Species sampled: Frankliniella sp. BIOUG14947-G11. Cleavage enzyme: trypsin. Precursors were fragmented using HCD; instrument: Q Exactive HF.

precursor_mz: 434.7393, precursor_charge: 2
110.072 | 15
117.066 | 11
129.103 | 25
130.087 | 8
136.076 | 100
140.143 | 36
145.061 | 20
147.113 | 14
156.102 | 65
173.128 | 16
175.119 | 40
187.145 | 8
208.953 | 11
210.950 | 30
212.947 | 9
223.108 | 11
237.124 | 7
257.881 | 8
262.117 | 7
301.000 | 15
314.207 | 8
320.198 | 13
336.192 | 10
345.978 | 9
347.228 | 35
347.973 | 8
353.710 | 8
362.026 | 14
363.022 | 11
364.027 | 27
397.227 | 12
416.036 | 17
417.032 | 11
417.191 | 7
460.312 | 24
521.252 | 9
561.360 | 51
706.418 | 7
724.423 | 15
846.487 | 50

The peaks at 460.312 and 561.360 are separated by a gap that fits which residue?
A gap of 101.048 fits threonine (T), residue mass 101.048.

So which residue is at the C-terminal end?
K = lysine.

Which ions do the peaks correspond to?
y(1) +K at 147.113 | y(2) +K(lac) at 347.228 | y(3) +L at 460.312 | y(4) +T at 561.360 | y(5) +Y at 724.423 | b(2) +GS at 145.061 | y(1)-H2O at 129.103 | y(1)-NH3 at 130.087 | y(5)-H2O at 706.418 | y(5)-H2O++ at 353.710 | y(6)-H2O++ at 397.227 | a(2) at 117.066 | imm Y at 136.076

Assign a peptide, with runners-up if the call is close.
GSYTLK(lac)K
Confidence in the match: good, 90%
Next best: nothing close

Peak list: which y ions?
y1, y2, y3, y4 and y5.

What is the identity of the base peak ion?
m/z 136.076, ion imm Y, the immonium ion of tyrosine.